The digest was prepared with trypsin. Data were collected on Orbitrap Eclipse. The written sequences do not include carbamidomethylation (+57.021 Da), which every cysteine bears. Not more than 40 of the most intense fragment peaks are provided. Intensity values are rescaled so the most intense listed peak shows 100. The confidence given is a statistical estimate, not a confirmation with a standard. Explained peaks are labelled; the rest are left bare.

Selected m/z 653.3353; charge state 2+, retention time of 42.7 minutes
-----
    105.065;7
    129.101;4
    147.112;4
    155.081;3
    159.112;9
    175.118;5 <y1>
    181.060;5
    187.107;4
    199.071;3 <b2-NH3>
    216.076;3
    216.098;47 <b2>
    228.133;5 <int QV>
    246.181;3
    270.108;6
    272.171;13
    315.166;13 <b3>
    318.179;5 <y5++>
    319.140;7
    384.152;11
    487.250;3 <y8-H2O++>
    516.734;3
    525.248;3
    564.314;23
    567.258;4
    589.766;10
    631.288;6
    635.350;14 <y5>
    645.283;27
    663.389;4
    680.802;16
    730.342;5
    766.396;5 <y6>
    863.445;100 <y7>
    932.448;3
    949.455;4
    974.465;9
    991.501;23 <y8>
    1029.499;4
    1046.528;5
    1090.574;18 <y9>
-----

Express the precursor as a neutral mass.
1304.656 Da; that is (m/z − 1.00728) times 2.

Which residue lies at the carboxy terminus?
Arginine, symbol R.

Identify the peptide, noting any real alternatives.
SQVQPMPYTVR, probability 0.99

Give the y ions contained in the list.
y1, y5, y6, y7, y8 and y9.

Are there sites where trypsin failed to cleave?
None were missed.

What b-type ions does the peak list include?
b2 and b3.

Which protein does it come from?
Uncharacterized protein (TGME49_272520, S8F506), residues 141 to 151.